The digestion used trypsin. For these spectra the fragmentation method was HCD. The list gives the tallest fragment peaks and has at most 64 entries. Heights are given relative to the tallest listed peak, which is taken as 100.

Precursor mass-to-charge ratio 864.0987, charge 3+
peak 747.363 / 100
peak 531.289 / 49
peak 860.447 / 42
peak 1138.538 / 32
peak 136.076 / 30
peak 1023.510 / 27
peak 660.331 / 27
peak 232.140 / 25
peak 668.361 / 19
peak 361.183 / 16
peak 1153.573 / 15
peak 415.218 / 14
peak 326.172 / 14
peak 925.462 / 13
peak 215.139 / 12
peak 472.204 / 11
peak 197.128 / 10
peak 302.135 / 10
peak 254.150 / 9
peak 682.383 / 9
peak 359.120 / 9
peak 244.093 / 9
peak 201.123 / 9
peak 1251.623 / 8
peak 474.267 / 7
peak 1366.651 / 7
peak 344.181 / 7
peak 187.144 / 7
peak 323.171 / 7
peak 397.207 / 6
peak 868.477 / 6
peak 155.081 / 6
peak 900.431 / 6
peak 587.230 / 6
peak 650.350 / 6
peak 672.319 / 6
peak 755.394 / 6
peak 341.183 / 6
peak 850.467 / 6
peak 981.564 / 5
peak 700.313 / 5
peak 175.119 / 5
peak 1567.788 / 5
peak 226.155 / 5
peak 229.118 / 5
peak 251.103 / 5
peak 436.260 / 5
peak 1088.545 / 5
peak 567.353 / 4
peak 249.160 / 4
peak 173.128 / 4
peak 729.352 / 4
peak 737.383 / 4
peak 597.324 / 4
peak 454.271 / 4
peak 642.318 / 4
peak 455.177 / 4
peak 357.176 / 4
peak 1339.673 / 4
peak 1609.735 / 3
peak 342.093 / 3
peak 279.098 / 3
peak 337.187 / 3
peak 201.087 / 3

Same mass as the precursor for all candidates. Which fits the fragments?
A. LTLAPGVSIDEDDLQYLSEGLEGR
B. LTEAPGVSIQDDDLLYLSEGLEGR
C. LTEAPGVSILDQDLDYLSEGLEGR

Best fit: C
The counts of b and y ions that match are 11 for A, 17 for B and 23 for C.

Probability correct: 99%
Peaks accounted for: 747.363: y7; 531.289: y5; 860.447: y8; 1138.538: y10; 136.076: imm Y; 1023.510: y9; 660.331: y6; 232.140: y2; 668.361: b7; 361.183: y3; 415.218: b4; 326.172: b3-H2O; 215.139: b2; 472.204: LDQD internal; 197.128: b2-H2O; 302.135: TEA internal; 254.150: PGV internal; 359.120: DQD internal; 244.093: DQ internal; 201.123: SI internal; 1251.623: y11; 474.267: y4; 1366.651: y12; 344.181: b3; 187.144: a2; 397.207: b4-H2O; 868.477: b9; 155.081: PG internal; 650.350: b7-H2O; 755.394: b8; 341.183: PGVS internal; 850.467: b9-H2O; 981.564: b10; 175.119: y1; 1567.788: b15; 229.118: LD internal; 251.103: DY-CO internal; 1088.545: y20 2+; 567.353: PGVSIL internal; 173.128: SI-CO internal; 729.352: y7-H2O; 737.383: b8-H2O; 642.318: y6-H2O; 357.176: LDQ internal; 1339.673: b13; 1609.735: y14; 279.098: DY internal; 201.087: EA internal